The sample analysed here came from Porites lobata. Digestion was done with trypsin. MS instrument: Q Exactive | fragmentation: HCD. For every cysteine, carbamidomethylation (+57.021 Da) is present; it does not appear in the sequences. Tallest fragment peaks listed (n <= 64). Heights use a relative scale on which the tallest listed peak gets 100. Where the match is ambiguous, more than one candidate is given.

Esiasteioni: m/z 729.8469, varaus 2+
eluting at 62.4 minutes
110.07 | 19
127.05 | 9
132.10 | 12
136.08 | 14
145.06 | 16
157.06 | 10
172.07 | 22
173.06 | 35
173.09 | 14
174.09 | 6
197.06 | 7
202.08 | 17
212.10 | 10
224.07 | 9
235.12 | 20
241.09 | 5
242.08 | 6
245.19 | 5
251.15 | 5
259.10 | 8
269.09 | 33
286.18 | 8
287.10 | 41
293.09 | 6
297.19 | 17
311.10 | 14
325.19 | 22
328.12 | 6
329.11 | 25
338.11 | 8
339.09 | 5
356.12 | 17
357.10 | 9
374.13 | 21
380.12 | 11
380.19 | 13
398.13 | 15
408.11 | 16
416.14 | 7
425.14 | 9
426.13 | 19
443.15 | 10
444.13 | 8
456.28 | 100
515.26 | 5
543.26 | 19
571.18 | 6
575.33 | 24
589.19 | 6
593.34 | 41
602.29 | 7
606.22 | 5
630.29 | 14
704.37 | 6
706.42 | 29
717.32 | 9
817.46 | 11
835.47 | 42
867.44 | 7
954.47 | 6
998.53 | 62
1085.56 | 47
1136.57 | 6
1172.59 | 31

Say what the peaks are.
Imm-H 110.07 | y1 132.10 | Imm-Y 136.08 | a2 145.06 | internal GN 172.07 | b2 173.06 | internal NS-CO 174.09 | internal NS 202.08 | internal PGG 212.10 | internal HP 235.12 | y2 245.19 | internal IH 251.15 | a3 259.10 | b3-H2O 269.09 | b3 287.10 | internal PGGL 325.19 | b4-H2O 356.12 | b4-NH3 357.10 | b4 374.13 | internal EIH 380.19 | b5-H2O 443.15 | b5-NH3 444.13 | y5 456.28 | internal YEIH 543.26 | y6 593.34 | b6-H2O 606.22 | y7 706.42 | y8-H2O 817.46 | y8 835.47 | y9 998.53 | y10 1085.56 | y11 1172.59

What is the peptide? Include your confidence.
DGNSSYEIHPGGLL, 0.99

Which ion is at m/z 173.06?
m/z: 173.06 | Ion: b2 | Description: the first 2 residues (DG), charge 1+

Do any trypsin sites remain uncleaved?
Missed sites: 0.